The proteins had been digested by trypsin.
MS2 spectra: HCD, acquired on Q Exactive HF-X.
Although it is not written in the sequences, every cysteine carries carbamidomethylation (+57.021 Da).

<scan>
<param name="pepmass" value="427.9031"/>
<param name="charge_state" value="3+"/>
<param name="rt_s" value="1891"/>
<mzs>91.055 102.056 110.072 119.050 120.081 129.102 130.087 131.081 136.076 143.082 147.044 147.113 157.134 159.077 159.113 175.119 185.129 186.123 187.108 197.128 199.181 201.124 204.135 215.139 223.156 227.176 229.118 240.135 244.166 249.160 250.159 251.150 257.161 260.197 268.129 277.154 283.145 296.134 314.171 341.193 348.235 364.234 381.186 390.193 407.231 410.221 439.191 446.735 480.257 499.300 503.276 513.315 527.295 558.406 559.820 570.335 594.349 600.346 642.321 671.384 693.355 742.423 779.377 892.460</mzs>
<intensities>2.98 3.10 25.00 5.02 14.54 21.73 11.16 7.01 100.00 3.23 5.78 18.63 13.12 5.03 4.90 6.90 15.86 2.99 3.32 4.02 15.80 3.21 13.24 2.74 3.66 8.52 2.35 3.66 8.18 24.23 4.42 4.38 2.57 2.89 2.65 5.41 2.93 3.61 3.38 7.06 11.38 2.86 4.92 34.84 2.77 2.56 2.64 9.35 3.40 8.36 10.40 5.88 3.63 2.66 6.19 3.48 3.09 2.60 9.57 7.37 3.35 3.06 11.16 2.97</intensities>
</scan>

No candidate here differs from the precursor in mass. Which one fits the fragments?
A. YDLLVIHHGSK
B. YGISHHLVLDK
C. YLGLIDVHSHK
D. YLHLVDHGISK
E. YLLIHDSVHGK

E (YLLIHDSVHGK). Looking at matched b and y ions, we get 3 for A, 2 for B, 4 for C, 5 for D and 12 for E.

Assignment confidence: confident
Matched peaks: 110.07 imm H; 129.10 y1-H2O; 130.09 y1-NH3; 136.08 imm Y; 147.11 y1; 186.12 y2-H2O; 187.11 y2-NH3; 199.18 LL-CO internal; 204.14 y2; 223.16 IH-CO internal; 227.18 LL internal; 249.16 a2; 251.15 IH internal; 277.15 b2; 341.19 y3; 364.23 LIH internal; 381.19 y7-H2O++; 390.19 y7++; 439.19 HDSV internal; 446.74 y8++; 503.28 y9++; 527.30 y5; 559.82 y10++; 642.32 y6; 779.38 y7; 892.46 y8